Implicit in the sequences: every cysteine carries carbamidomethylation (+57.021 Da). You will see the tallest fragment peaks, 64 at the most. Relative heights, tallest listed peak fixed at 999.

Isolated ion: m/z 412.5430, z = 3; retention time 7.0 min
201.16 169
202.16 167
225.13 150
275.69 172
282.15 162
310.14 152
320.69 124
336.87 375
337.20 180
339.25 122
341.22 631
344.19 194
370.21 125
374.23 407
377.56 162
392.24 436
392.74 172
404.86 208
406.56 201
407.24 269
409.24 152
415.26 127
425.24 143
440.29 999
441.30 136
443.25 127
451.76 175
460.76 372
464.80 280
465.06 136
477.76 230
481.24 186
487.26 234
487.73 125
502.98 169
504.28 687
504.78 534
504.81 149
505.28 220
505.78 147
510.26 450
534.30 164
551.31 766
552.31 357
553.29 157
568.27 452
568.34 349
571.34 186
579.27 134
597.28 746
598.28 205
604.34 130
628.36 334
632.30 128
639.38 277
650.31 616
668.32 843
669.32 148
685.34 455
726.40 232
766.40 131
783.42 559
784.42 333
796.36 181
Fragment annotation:
341.22  y3 +KGH
440.29  y4 +V
568.27  y5 +Q
639.38  y6 +A
726.40  y7 +S
783.42  y8 +G
392.24  y8++
460.76  y9++ +H
504.28  y10++ +S
374.23  y11+++ +L
510.26  b5
597.28  b6 +S
668.32  b7 +A
796.36  b8 +Q
579.27  b6-H2O
201.16  a2
425.24  a4
406.56  prec-H2O+++
441.30  y4 13C
598.28  b6 13C
669.32  b7 13C
784.42  y8 13C
Top candidate: DLSHGSAQVKGH
Est. probability: 99%
Modified residues: none; Chemical formula: C51H82N18O18; Calculated mass: 1234.6054 Da; Explained intensity: 48%; Specificity: one end was not made by the enzyme; Residues whose order the peaks leave open: K10-H12

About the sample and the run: Sample origin: Homo sapiens. Experimental condition: material: neural retina; clinical group: healthy (no visual impairment). Protease for the digest: chymotrypsin. Analysis was carried out on timsTOF Pro 2. The fragment scans are low resolution (about ±0.5 m/z).